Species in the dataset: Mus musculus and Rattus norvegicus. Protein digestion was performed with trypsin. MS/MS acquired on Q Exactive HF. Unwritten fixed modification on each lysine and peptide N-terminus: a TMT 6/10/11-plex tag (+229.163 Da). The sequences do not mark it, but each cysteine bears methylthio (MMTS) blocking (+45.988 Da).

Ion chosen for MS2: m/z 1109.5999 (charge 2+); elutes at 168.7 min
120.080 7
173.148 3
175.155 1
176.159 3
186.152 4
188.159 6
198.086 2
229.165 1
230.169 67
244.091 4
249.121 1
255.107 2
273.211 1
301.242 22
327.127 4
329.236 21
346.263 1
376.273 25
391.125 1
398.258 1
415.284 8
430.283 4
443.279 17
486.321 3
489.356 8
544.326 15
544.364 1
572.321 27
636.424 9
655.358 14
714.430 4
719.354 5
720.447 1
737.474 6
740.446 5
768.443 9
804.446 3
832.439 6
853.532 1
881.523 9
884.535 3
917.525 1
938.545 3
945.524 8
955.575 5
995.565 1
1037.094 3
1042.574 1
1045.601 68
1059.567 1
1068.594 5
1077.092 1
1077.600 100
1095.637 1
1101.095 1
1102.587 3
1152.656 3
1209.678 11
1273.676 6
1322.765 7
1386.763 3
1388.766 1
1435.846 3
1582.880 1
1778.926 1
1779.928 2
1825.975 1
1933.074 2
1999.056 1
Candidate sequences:
1. VNEM(ox)IIGGGM(ox)AFTFLK 99%
Modified residues: oxidation on M4 and oxidation on M10 | Molecular formula: C95[13C]8H166N20[15N]2O27S2 | Theoretical neutral mass: 2217.1943 Da | Precursor error: -4.1 ppm | Intensity explained: 76% | Bonds covered: 13 of 15 | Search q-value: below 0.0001 | Order not shown by the fragments: G9-M10
Fragment annotation: 376.27 [y1]; 489.36 [y2]; 636.42 [y3]; 737.47 [y4]; 884.54 [y5]; 955.58 [y6]; 1273.68 [y10]; 1386.76 [y11]; 329.24 [b1]; 443.28 [b2]; 572.32 [b3]; 719.35 [b4]; 832.44 [b5]; 945.52 [b6]; 1059.57 [b8]; 720.45 [y4-NH3]; 938.55 [y6-NH3]; 1095.64 [y8-CH4SO]; 1152.66 [y9-CH4SO]; 1209.68 [y10-CH4SO]; 1322.77 [y11-CH4SO]; 1435.85 [y12-CH4SO]; 1582.88 [y13-CH4SO]; 655.36 [b4-CH4SO]; 768.44 [b5-CH4SO]; 881.52 [b6-CH4SO]; 995.57 [b8-CH4SO]; 1778.93 [b15-CH4SO]; 301.24 [a1]; 415.28 [a2]; 544.33 [a3]; 804.45 [a5]; 917.53 [a6]; 1077.60 [precursor-CH4SO^2+]; 1101.10 [precursor-NH3^2+]; 391.13 [internal NEM(ox)]; 120.08 [imm(F)]; 230.17 [tag ion]; 1779.93 [b15-CH4SO isotope]